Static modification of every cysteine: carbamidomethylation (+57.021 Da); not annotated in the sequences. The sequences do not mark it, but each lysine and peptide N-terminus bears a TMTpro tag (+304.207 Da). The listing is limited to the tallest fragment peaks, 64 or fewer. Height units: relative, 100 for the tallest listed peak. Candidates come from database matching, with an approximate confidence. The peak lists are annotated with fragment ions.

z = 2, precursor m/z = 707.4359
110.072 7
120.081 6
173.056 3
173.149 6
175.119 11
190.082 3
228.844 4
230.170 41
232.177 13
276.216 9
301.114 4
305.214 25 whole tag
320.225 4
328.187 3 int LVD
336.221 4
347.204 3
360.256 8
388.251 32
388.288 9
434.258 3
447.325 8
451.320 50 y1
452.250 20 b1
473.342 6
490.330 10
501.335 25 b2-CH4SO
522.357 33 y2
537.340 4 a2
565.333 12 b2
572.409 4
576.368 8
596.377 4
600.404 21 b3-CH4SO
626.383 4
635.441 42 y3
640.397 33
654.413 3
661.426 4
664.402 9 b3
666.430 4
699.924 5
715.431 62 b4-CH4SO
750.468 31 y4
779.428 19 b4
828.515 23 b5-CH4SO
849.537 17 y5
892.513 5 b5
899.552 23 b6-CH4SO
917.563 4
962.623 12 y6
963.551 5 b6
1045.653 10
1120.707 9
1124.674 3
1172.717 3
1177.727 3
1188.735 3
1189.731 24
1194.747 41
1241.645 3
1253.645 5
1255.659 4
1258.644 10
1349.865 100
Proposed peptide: M(ox)LVDLAK
Conf.: 99%
Mods: oxidation on M1
Elemental formula: C51[13C]14H114N10[15N]4O17S
Intensity explained: 48%
Backbone bonds with an ion: 6 of 6
Source protein: Glucose-6-phosphate isomerase (GPI, P06744)
Location: 67-73
Organism: Homo sapiens

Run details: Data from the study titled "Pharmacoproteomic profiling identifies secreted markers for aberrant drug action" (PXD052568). Sample species: Homo sapiens. Sample details: strain: HepaRG. Proteolysis was carried out with trypsin.